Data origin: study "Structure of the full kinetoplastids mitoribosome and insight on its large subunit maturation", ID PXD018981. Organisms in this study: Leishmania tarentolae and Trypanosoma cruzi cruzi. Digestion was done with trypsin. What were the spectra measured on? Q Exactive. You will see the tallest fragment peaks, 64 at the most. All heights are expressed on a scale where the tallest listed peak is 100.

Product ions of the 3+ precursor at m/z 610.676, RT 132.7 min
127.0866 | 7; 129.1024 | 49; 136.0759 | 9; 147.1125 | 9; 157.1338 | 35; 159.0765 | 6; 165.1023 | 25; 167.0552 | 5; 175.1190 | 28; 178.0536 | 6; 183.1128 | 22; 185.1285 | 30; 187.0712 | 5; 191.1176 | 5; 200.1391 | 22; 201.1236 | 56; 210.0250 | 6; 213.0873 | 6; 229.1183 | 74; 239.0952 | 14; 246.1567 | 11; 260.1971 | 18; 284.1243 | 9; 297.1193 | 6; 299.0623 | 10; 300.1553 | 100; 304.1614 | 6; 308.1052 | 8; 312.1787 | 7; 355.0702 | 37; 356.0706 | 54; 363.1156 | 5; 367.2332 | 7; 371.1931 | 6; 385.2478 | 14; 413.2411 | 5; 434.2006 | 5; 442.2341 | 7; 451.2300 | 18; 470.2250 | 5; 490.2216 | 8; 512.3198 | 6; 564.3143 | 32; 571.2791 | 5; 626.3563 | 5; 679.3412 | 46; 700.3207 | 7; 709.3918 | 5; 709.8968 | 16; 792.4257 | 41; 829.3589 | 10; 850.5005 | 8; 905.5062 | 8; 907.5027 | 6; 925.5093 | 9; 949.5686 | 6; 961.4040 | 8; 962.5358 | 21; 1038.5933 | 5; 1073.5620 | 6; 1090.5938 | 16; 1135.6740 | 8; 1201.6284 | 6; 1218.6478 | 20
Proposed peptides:
#1 LDALAKQQGLLDLFER (99%)
Mods: none | Share of listed intensity explained: 59% | Protein match: Mitochondrial RNA binding complex 1 subunit (LtaPh_3327400, A0A640KWS6) | Organism: Leishmania tarentolae | Order not shown by the fragments: L1-D2, A5-K6
Explained peaks:
mz,ion
300.16,b3
229.12,b2
201.12,a2
679.34,y5
792.43,y6
157.13,internal-AL-CO
564.31,y4
185.13,internal-AL
175.12,y1
200.14,internal-AK
962.54,y8
1218.65,y10
451.23,y3
1090.59,y9
385.25,a4
925.51,b9
905.51,y7
1073.56,y9-NH3
304.16,y2
371.19,internal-DALA
1201.63,y10-NH3
159.08,internal-DA-CO
907.50,b9-H2O
187.07,internal-DA
709.39,y12²⁺
434.20,y3-NH3
413.24,b4
1038.59,b10